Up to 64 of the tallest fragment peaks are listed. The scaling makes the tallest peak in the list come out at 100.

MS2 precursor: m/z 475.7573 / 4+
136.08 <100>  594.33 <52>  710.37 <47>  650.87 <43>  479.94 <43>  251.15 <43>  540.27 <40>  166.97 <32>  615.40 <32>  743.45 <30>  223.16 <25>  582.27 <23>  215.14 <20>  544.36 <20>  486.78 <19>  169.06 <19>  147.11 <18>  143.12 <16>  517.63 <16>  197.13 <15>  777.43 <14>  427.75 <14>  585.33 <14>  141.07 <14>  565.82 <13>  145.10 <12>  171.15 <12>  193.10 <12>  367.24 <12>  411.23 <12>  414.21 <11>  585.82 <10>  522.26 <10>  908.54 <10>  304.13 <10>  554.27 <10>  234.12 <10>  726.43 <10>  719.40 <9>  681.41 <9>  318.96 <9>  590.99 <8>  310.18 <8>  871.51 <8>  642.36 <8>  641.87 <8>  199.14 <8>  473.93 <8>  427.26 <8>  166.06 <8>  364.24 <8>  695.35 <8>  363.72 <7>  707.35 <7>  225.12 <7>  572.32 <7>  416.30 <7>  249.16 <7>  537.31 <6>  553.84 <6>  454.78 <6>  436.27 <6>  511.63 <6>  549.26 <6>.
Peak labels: y1+ +K (147.11); y3+ +RL (416.30); y4+ +Q (544.36); y5+ +A (615.40); y6+ +Q (743.45); y7+ +Q (871.51); y8++ +T (486.78); y9++ +T (537.31); y10++ +G (565.82); y11++ +G (594.33); y12++ +I (650.87); y13++ +H (719.40); y13+++ (479.94); y14+++ +L (517.63); y16+++ +GY (590.99); y6-NH3+ (726.43); y6-NH3++ (363.72); y7-NH3++ (427.75); y11-H2O++ (585.33); y11-NH3++ (585.82); y12-H2O++ (641.87); y12-NH3++ (642.36); b2-H2O+ (169.06); b5-H2O+ (582.27); b6-H2O+ (695.35); internal LH-CO (223.16); internal LH (251.15); internal LHI (364.24); internal YLH (414.21); imm Y (136.08)
Candidate peptides: {"EGYLHIGGTTQQAQRLK": "confident, 99%"}
Modifications: none
Theoretical neutral mass: 1898.9963 Da
Precursor error: +2.0 ppm
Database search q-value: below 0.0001
Protein: Carboxylesterase 1F (Ces1f, Q91WU0)
Position in protein: 522-538
Measured neutral mass: 1899.000 Da
Order not fixed by the main ion series: G2-Y3, R15-L16

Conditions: The analysed material came from Mus musculus. Sample details: material: primary hepatocytes; genotype: liver-specific Cluh knockout. enzyme=trypsin. Fragmentation was carried out by HCD, with Q Exactive as the instrument.